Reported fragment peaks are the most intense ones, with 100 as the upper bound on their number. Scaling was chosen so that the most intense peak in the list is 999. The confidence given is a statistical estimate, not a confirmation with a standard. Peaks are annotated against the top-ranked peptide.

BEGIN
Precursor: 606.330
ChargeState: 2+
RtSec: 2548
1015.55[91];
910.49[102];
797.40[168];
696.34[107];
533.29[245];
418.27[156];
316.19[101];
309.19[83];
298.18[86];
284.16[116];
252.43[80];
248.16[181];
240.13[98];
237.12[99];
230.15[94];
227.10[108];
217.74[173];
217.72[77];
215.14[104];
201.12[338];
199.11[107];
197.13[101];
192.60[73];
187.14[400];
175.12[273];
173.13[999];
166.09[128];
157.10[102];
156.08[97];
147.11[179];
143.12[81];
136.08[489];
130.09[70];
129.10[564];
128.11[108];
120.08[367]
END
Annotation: {"a2": 173.13, "y1-18": 129.10, "immonium Y": 136.08, "internal-TI-28": 187.14, "b2": 201.12, "y5": 533.29, "y2": 248.16, "y1": 147.11, "y7": 797.40, "y4": 418.27, "b3-18": 284.16, "internal-TI": 215.14, "y8": 910.49, "internal-TI-18": 197.13, "internal-TIT": 316.19, "y2-18": 230.15, "internal-TIT-18": 298.18, "y1-17": 130.09}
Top hit: TVTITYN(+0.98)GITK
ID confidence: 99%
Other contenders: none
Monoisotopic mass: 1210.6445 Da | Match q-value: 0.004 | Neutral mass: 1210.645 Da | Order not fixed by the main ion series: T1-V2, T5-Y6, G8-I9

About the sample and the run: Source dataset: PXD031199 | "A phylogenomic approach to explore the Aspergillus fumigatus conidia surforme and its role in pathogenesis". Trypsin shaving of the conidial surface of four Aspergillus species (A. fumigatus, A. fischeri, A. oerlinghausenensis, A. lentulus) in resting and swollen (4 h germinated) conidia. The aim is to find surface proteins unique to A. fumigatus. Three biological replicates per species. Digest: trypsin. Data were collected on Q Exactive HF.